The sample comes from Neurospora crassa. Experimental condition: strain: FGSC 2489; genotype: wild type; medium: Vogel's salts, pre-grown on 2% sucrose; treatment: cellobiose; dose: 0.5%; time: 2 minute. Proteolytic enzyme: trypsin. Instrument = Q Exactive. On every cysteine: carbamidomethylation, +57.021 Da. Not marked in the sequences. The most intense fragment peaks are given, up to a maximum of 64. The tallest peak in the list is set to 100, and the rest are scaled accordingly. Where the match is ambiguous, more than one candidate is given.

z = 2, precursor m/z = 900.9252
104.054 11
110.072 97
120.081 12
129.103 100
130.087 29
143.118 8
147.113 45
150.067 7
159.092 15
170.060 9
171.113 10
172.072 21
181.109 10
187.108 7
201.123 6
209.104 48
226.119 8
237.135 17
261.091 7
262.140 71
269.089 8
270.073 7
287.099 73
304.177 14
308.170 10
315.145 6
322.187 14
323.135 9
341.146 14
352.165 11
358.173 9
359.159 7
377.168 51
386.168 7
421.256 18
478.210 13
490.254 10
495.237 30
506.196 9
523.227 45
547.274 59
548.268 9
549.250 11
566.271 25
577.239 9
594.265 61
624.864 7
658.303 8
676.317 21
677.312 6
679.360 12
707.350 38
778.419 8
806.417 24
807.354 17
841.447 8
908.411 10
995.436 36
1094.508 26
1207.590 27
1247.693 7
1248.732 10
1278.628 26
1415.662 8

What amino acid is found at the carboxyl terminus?
K = lysine.

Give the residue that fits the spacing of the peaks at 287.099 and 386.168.
gap=99.069; residue=valine (V); residue mass=99.068

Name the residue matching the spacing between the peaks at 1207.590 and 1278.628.
Gap: 71.038 | Match: alanine (A) | Residue mass: 71.037

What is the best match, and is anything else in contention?
GNDVHALVSTMEGIDDK
Assignment confidence: 99%

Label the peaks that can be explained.
imm. M at 104.054; imm. H at 110.072; y1-H2O at 129.103; y1-NH3 at 130.087; internal GI-CO at 143.118; y1 at 147.113; internal GI at 171.113; b2 at 172.072; internal HA-CO at 181.109; internal VS at 187.108; internal HA at 209.104; internal VH at 237.135; internal ME at 261.091; y2 at 262.140; b3-H2O at 269.089; b3-NH3 at 270.073; b3 at 287.099; internal VHA at 308.170; internal HAL at 322.187; internal DVH at 352.165; a4 at 358.173; y3-H2O at 359.159; y3 at 377.168; b4 at 386.168; internal VHAL at 421.256; y4 at 490.254; b5-NH3 at 506.196; b5 at 523.227; y5 at 547.274; a6 at 566.271; b6-NH3 at 577.239; b6 at 594.265; y6-H2O at 658.303; y6 at 676.317; b7 at 707.350; a8 at 778.419; b8 at 806.417; y7 at 807.354; y8 at 908.411; y9 at 995.436; y10 at 1094.508; y11 at 1207.590; y12 at 1278.628

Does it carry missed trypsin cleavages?
No missed sites.

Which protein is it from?
Fatty acid synthase subunit beta (cel-2, V5IMJ4), residues 116 to 132.

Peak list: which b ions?
b2, b3, b4, b5, b6, b7 and b8.